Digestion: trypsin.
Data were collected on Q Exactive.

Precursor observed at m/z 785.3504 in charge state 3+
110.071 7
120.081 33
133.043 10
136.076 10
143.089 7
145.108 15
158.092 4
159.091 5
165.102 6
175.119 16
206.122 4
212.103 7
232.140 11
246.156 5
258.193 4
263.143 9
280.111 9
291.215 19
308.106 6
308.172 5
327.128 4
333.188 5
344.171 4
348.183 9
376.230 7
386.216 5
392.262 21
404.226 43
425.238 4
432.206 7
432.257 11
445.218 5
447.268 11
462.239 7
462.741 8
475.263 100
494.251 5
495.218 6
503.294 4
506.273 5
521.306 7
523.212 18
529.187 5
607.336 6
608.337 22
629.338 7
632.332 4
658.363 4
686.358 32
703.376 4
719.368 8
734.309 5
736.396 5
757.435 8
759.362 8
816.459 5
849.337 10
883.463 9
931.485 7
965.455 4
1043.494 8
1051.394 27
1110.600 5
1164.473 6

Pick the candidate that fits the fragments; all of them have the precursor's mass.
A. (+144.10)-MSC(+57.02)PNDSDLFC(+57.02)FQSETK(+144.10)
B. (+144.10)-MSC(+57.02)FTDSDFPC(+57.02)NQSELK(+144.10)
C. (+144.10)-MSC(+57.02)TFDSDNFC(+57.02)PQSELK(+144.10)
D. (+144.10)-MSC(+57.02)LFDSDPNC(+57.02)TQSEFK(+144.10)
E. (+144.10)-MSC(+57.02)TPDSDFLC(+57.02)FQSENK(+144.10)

Result: A, (+144.10)-MSC(+57.02)PNDSDLFC(+57.02)FQSETK(+144.10). Counting the matched b and y ions gives 12 for A, 2 for B, 2 for C, 4 for D and 2 for E.

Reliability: 0.99
Peaks accounted for: imm. F = 120.081, imm. C(cam) = 133.043, intact tag = 145.108, y1 = 291.215, int(PND) = 327.128, y2 = 392.262, a3 = 495.218, y3-18 = 503.294, y3 = 521.306, b3 = 523.212, int(PNDSD) = 529.187, y4 = 608.337, y5-17 = 719.368, b5 = 734.309, y5 = 736.396, b6 = 849.337, y6 = 883.463, y7 = 1043.494, b8 = 1051.394, b9 = 1164.473